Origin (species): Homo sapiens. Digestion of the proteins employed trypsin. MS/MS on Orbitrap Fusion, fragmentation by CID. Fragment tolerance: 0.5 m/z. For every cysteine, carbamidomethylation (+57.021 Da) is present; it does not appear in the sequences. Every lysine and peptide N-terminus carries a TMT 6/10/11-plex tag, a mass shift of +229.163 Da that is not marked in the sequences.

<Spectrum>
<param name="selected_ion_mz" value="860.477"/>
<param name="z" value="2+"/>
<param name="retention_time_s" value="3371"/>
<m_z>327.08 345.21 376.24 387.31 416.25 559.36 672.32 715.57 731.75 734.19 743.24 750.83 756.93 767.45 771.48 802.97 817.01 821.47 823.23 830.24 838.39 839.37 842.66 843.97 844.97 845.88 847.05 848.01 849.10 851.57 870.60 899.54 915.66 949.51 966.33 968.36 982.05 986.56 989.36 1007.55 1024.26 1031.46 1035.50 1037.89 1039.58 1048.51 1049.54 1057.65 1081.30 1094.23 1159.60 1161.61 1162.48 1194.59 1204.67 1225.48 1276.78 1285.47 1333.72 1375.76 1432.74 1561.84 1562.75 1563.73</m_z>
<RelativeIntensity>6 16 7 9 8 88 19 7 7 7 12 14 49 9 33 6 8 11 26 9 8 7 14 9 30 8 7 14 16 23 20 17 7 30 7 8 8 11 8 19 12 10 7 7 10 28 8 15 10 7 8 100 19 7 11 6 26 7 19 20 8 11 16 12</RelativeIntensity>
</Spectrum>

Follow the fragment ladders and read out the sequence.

Neutral precursor mass: 1718.939 Da, from m/z 860.477 at charge 2+.

y-ion ladder, read starting at the C-terminus, from H2O plus a proton (19.018):
y 387.31: +368.29 = a stretch of undetermined residues
y 821.47: +434.16 = a stretch of undetermined residues
y 949.51: +128.04 = Q
y 1048.51: +99.00 = V
y 1161.61: +113.10 = L/I
y 1276.78: +115.17 = D
y 1375.76: +98.98 = V
How far from the last y ion to MH+? 344.19 = D with the terminal +229.16

Series: b; read from: N-terminus; start: a proton (1.007):
b1 345.21: +344.20 = D with the terminal +229.16
b3 559.36: +214.15 = a mass that would fit D + V, or L/I + T
b4 672.32: +112.96 = L/I
b5 771.48: +99.16 = V
b6 899.54: +128.06 = Q
b7 986.56: +87.02 = S
b8 1057.65: +71.09 = A
b9 1204.67: +147.02 = F
b10 1333.72: +129.05 = E
b11 1432.74: +99.02 = V
The last b ion falls 269.20 short of MH+ minus water, which corresponds to a mass that would fit L/I + R

Partial sequence: DVDLVQSAFEV{269.20}. Leu and Ile weigh the same, so both are written L.

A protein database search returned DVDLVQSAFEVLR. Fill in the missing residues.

- LR: calculated 269.185, observed 269.20
Peptide mass: 1718.941 Da (calculated).

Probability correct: 99%
Peak annotations:
m/z 387.31: y(3)
m/z 821.47: y(7)
m/z 949.51: y(8)
m/z 1048.51: y(9)
m/z 1161.61: y(10)
m/z 1276.78: y(11)
m/z 1375.76: y(12)
m/z 345.21: b(1)
m/z 559.36: b(3)
m/z 672.32: b(4)
m/z 771.48: b(5)
m/z 899.54: b(6)
m/z 986.56: b(7)
m/z 1057.65: b(8)
m/z 1204.67: b(9)
m/z 1333.72: b(10)
m/z 1432.74: b(11)
m/z 1039.58: b(8)-H2O
m/z 416.25: a(2)
m/z 851.57: precursor-H2O(2+)
m/z 1049.54: y(9) M+1
m/z 1162.48: y(10) M+1